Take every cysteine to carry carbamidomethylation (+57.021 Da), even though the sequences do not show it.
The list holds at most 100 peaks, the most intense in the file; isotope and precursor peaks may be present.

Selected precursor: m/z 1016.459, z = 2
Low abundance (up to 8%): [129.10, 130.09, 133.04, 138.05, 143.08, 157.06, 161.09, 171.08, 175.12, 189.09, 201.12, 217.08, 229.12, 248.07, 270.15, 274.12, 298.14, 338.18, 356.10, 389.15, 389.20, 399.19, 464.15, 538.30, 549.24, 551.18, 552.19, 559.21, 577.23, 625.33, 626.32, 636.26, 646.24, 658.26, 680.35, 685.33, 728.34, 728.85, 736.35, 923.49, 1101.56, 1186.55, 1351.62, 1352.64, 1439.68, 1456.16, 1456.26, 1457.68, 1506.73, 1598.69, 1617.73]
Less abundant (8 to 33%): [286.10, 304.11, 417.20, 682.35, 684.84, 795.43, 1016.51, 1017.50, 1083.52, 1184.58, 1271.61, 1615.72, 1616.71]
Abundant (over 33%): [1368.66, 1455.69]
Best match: STDLCSPSTCQLGSSLYR
Chance of being right: 99%
PTMs: only the fixed ones; Elemental formula: C82H134N24O32S2; Calculated monoisotopic mass: 2030.9037 Da; Explained intensity: 82%; Backbone bonds with an ion: 15 of 17; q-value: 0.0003; Measured neutral mass: 2030.903 Da; Peptide ends: one end was not made by the enzyme
What each peak is: imm(C(cam)) at 133.04, a2 at 161.09, b2-H2O at 171.08, y1 at 175.12, b2 at 189.09, int. SL at 201.12, int. TD at 217.08, int. DL at 229.12, int. CS at 248.07, int. LC at 274.12, b3-H2O at 286.10, b3 at 304.11, y2 at 338.18, int. DLC at 389.15, a4 at 389.20, b4-H2O at 399.19, b4 at 417.20, y4 at 538.30, a5 at 549.24, b5-H2O at 559.21, b5 at 577.23, y5 at 625.33, y6 at 682.35, y12++ at 684.84, y7 at 795.43, y8 at 923.49, y9 at 1083.52, y10 at 1184.58, y11 at 1271.61, y12-NH3 at 1351.62, y12-NH3 M+1 at 1352.64, y12 at 1368.66, y13 at 1455.69, y14-NH3 at 1598.69, y14 at 1615.72, y14 M+1 at 1616.71, y14 M+2 at 1617.73

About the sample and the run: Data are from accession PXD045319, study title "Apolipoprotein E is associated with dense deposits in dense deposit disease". Species sampled: Homo sapiens. Sample conditions: material: laser-microdissected glomeruli (FFPE kidney biopsy). Proteolysis: trypsin.